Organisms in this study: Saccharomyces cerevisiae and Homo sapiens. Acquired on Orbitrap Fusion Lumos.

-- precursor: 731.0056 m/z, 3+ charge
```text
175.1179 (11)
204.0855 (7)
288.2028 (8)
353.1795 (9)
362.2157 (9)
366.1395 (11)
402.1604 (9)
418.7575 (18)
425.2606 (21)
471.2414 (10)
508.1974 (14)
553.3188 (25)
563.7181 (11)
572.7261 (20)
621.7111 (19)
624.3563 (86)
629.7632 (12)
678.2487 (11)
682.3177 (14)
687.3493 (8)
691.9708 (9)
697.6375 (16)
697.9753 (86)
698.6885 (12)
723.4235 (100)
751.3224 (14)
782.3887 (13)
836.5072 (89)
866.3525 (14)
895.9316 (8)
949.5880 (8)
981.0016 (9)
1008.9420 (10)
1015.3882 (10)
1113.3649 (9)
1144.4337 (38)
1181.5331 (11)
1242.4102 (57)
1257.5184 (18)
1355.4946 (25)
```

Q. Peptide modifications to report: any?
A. The answer is yes: phosphorylation on S7.

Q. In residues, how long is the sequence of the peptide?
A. It has 19 residues.

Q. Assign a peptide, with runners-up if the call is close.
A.
1. SANEKGS(ph)EDDEILVAQHLR - 0.95

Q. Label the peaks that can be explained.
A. y6 at 723.4235, y7 at 836.5072, y5 at 624.3563, b11 at 1242.4102, b11-H3PO4 at 1144.4337, y4 at 553.3188, b12 at 1355.4946, y3 at 425.2606, b11-H3PO4^2 at 572.7261, b11^2 at 621.7111, b12-H3PO4 at 1257.5184, y7^2 at 418.7575, b10-H3PO4^2 at 508.1974, y14-H3PO4^2 at 782.3887, b12^2 at 678.2487, y1 at 175.1179, b10-H3PO4 at 1015.3882, b18^2 at 1008.9420, int DEIL at 471.2414, y6^2 at 362.2157, b10 at 1113.3649, b4 at 402.1604, y8 at 949.5880, y2 at 288.2028

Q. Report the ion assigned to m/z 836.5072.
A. m/z 836.5072 = y7; the last 7 residues (LVAQHLR), charge 1+.

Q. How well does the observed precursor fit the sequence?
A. Calculated m/z: 731.0057; error: -0.2 ppm.

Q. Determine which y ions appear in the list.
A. y1, y2, y3, y4, y5, y6, y7 and y8.

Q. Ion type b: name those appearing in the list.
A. b4, b10, b11, b12 and b18.